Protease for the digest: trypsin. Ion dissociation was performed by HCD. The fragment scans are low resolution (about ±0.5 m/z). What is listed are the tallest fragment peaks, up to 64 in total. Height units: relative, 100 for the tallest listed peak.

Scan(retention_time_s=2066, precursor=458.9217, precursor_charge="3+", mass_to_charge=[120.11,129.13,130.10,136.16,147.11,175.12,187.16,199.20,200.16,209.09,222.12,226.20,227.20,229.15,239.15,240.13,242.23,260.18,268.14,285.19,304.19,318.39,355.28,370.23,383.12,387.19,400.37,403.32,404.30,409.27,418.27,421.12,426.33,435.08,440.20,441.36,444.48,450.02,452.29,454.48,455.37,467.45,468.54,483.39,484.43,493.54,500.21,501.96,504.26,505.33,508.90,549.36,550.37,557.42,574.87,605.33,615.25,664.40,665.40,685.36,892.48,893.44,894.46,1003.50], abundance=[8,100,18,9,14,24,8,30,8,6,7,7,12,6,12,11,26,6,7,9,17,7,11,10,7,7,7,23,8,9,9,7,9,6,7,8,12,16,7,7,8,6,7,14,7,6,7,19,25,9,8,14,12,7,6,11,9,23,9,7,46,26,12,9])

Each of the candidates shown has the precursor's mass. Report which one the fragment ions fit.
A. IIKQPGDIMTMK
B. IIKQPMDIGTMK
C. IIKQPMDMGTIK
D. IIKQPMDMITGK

It is C, IIKQPMDMGTIK. Tally of matched b and y ions: 9 for A, 10 for B, 13 for C and 11 for D.

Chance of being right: 99%
Labelled peaks: 147.11 y1 | 260.18 y2 | 418.27 y4 | 549.36 y5 | 664.40 y6 | 892.48 y8 | 574.87 y10++ | 227.20 b2 | 355.28 b3 | 483.39 b4 | 615.25 b11++ | 129.13 y1-H2O | 400.37 y4-H2O | 1003.50 y9-NH3 | 501.96 y9-H2O++ | 199.20 a2 | 455.37 a4 | 242.23 y2-H2O or b4++ | 665.40 y6 isotope | 893.44 y8 isotope